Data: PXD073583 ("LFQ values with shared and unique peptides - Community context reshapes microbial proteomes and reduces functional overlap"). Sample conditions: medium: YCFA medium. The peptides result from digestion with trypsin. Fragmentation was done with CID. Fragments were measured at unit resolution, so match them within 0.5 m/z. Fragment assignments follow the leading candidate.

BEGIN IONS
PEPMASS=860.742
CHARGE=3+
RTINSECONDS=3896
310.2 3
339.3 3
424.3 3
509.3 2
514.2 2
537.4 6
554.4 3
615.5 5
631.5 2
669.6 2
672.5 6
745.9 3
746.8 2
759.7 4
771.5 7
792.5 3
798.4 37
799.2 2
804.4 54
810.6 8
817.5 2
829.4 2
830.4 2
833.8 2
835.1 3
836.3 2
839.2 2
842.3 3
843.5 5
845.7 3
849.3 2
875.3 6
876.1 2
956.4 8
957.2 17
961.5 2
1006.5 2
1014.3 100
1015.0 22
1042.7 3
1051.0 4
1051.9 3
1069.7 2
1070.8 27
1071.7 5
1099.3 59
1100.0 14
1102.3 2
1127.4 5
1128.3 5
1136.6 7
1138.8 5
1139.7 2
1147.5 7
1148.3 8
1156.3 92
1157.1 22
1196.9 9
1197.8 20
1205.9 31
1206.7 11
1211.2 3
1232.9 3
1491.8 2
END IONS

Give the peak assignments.
* 310.2 = y2+ +YK
* 829.4 = y6+
* 615.5 = y10++
* 672.5 = y11++ +N
* 745.9 = y12++ +F
* 810.6 = y13++ +E
* 956.4 = y15++ +YE
* 1014.3 = y16++ +D
* 1070.8 = y17++ +I
* 1099.3 = y18++ +G
* 1156.3 = y19++ +N
* 1205.9 = y20++ +V
* 554.4 = b6+
* 961.5 = b9+ +DYE
* 424.3 = b5-NH3+
* 537.4 = b6-NH3+
* 804.4 = y20+++ or a8+
* 1196.9 = y20-H2O++ or y20-NH3++

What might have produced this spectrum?
GIVNGIDYEEFNPSTDKYIDYK
How sure: 0.99